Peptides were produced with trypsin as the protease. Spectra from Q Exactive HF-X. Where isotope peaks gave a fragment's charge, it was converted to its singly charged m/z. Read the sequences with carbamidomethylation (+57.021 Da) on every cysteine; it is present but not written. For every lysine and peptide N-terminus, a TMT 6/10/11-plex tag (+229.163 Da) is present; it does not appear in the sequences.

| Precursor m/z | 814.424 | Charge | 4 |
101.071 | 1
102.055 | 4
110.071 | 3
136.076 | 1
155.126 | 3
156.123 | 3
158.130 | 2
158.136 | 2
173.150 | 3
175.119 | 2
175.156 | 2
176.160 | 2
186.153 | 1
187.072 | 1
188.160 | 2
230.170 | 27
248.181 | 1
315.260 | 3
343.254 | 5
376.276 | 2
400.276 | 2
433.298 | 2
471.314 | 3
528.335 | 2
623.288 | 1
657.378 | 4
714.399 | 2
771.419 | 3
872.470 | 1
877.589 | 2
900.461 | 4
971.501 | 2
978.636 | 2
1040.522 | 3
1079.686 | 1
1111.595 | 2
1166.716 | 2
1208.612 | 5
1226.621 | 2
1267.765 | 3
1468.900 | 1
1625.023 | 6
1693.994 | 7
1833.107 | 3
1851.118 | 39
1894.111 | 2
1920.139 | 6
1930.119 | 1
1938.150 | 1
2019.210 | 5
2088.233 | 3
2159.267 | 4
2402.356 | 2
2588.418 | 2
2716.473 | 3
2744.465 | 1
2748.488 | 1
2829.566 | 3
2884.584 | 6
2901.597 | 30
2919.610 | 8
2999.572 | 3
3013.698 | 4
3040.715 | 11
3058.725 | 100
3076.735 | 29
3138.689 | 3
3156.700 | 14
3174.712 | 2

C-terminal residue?
Lysine (K)

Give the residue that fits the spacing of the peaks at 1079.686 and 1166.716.
That is a gap of 87.030, so it matches serine (S) (residue mass 87.032).

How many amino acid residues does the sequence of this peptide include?
It has 23 residues.

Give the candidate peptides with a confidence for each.
LGAGEGGEAS[Phospho]VS[Phospho]PEKTSTTSKGK [0.99]

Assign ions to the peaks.
102.06 E immonium, 230.17 whole tag, 315.26 a1, 343.25 b1, 376.28 y1, 400.28 b2, 433.30 y2, 471.31 b3, 528.34 b4, 657.38 b5, 714.40 b6, 771.42 b7, 872.47 a8, 877.59 y4, 900.46 b8, 971.50 b9, 978.64 y5, 1040.52 b10-98, 1079.69 y6, 1166.72 y7, 1267.77 y8, 1625.02 y9, 1833.11 y11-18, 1851.12 y11, 1920.14 y12-98, 2019.21 y13-98

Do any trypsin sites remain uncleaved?
Count: 2. Location: after K15 and K21.

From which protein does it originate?
Treacle protein (TCOF1, Q13428), residues 1367 to 1389.